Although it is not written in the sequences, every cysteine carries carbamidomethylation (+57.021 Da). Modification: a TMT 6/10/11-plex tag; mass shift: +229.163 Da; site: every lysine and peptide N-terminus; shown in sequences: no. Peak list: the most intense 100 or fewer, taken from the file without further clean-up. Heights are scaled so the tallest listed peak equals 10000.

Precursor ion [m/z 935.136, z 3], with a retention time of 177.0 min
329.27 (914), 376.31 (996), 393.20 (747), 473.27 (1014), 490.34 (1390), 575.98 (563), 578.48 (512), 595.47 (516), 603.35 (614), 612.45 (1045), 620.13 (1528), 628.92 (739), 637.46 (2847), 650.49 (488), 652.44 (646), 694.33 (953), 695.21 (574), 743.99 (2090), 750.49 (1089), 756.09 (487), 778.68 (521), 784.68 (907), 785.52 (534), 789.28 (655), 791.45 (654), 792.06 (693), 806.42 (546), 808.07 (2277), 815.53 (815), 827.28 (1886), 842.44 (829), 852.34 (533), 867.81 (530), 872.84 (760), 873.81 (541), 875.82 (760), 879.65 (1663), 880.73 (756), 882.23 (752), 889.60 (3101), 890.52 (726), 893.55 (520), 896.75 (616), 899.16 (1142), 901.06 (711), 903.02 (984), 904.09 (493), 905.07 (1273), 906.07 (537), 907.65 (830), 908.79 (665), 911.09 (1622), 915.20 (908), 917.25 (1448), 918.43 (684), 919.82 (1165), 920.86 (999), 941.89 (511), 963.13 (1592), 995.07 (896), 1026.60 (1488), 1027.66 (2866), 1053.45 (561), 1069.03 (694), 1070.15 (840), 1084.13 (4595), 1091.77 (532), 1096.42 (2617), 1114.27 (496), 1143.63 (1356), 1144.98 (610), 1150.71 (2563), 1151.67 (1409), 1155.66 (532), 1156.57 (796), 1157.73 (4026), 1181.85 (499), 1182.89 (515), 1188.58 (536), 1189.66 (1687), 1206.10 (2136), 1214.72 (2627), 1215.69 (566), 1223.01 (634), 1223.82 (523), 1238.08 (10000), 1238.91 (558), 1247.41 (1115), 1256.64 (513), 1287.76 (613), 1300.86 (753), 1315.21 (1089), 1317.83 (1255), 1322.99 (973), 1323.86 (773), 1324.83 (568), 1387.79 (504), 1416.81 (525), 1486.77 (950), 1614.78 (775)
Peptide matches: {"HDAVYGPADTMVQYM(+15.99)ELFNK": 0.99}
Molecular formula: C120[13C]8H193N27[15N]2O37S2; Explained intensity: 41%; Bond coverage: 13 of 19; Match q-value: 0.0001; Protein match: Mediator of RNA polymerase II transcription subunit 20 (MED20, Q9H944); Residues: 180-199; Organism: Homo sapiens; Observed mass: 2802.386 Da; Residues whose order the peaks leave open: H1-V4, G6-D9
Ions assigned: {"376.31": "y(1)", "490.34": "y(2)", "578.48": "b(9)(2+)", "595.47": "y(7)(2+)", "620.13": "b(10)-18(2+)", "628.92": "b(10)(2+)", "637.46": "y(3)", "652.44": "b(4)", "694.33": "b(11)(2+)", "743.99": "b(12)(2+)", "750.49": "y(4)", "808.07": "b(13)(2+)", "815.53": "b(5)", "879.65": "y(5)", "880.73": "y(5) isotope", "889.60": "b(14)(2+)", "963.13": "b(15)(2+)", "995.07": "y(15)(2+)", "1026.60": "y(6)", "1027.66": "b(16)(2+)", "1084.13": "b(17)(2+)", "1155.66": "b(9)", "1157.73": "b(18)(2+)", "1189.66": "y(7)", "1214.72": "b(19)(2+)", "1256.64": "b(10)", "1317.83": "y(8)", "1387.79": "b(11)", "1416.81": "y(9)", "1486.77": "b(12)", "1614.78": "b(13)"}

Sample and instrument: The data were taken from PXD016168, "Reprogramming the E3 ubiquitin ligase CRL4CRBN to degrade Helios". Taxonomy: Homo sapiens. Sample conditions: run type: fraction series; strain: Jurkat; material: cells; health: T-cell acute lymphoblastic leukemia cell line; time: 4 hours; tmt channels: vehicle (DMSO) x3, ALV1 1 µM, ALV2 1 µM; fraction: 21. The digesting enzyme was trypsin. Note that the data were acquired on Orbitrap Fusion Lumos with CID fragmentation. MS2 resolution: low (0.5 m/z tolerance).